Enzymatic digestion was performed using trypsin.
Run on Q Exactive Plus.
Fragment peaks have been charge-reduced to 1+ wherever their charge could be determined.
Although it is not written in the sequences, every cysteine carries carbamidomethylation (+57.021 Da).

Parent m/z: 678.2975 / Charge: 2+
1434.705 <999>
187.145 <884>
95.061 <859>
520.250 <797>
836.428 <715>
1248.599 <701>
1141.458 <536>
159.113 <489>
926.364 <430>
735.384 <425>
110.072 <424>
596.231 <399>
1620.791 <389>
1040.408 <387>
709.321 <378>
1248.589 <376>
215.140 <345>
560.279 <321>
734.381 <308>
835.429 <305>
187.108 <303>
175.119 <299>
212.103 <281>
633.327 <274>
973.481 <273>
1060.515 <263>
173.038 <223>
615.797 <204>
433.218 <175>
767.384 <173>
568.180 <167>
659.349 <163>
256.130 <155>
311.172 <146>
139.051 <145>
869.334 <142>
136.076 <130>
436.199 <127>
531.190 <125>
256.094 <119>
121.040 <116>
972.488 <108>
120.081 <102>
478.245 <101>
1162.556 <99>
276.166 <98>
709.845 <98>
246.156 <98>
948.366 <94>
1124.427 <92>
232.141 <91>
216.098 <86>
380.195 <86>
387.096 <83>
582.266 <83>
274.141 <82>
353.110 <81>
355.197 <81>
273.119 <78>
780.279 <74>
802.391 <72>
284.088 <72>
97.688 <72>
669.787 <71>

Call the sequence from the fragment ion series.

The precursor at m/z 678.2975, charge 2+, has a neutral mass of 1354.580 Da.

y ladder as read from the C-terminus, with water plus a proton (19.018) as the base:
y1 175.119: +156.101 = R
y2 276.166: +101.047 = T
y3 436.199: +160.033 = C(+57.02)
y4 596.231: +160.032 = C(+57.02)
y5 709.321: +113.090 = L/I
y6 869.334: +160.013 = C(+57.02)
y7 926.364: +57.030 = G
y8 1040.408: +114.044 = N
y9 1141.458: +101.050 = T
Gap from the last y ion to MH+: 214.13 = a gap consistent with L/I + T

Result: (214.13 Da)TNGCLCCTR, incomplete where a mass is shown. L = Leu or Ile.

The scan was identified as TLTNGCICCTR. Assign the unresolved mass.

TL weighs 214.132, for the gap of 214.13.
Calculated mass 1354.579 Da; observed 1354.580 Da.

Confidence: confident, 99%
Fragment ions:
- 187.145: a2
- 1141.458: y9
- 926.364: y7
- 596.231: y4
- 1040.408: y8
- 709.321: y5
- 215.140: b2
- 175.119: y1
- 869.334: y6
- 436.199: y3
- 276.166: y2
- 1124.427: y9-NH3
- 273.119: int(TNG)
- 669.787: p-NH3^2+